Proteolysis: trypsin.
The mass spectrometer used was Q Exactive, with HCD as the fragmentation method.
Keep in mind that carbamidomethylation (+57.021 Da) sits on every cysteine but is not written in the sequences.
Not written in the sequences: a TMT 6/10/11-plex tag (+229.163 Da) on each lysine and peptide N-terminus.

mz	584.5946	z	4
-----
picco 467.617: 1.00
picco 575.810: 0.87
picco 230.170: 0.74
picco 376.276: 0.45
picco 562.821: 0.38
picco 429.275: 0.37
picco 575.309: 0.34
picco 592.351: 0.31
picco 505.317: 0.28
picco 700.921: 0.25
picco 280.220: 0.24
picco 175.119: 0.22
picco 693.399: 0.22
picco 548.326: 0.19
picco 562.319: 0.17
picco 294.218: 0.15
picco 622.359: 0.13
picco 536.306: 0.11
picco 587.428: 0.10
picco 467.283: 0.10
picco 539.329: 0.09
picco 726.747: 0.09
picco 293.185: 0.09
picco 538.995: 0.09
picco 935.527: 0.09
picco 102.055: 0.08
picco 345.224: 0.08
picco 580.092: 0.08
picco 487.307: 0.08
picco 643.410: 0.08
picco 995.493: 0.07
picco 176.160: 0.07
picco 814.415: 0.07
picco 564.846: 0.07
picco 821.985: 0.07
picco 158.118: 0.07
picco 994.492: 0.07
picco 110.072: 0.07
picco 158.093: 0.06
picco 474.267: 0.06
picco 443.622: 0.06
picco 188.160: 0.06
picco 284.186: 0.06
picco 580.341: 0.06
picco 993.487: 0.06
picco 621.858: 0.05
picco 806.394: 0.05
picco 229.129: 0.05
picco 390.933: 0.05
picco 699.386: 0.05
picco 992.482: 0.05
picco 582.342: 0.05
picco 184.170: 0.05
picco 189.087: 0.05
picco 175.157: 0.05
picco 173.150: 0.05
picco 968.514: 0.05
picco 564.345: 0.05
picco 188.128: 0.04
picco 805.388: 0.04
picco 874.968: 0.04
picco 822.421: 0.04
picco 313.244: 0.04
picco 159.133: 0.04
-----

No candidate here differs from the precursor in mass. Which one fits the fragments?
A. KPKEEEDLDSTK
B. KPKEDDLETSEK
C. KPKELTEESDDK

B, peptide KPKEDDLETSEK. Counting the matched b and y ions gives 6 for A, 15 for B and 6 for C.

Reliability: 99%
Annotation:
102.055 immonium E
189.087 int(TS)
230.170 cleaved tag
294.218 b(1)²⁺
376.276 y(1)
390.933 b(4)³⁺
429.275 b(5)³⁺
467.617 b(6)³⁺
487.307 y(2)-H2O
505.317 y(2)
548.326 b(8)³⁺
580.092 precursor-H2O⁴⁺
580.341 precursor-NH3⁴⁺
587.428 b(1)
592.351 y(3)
643.410 b(5)²⁺
693.399 y(4)
699.386 int(PKED)
700.921 b(6)²⁺
814.415 int(PKEDD)
821.985 b(8)²⁺
874.968 y(11)²⁺
935.527 y(6)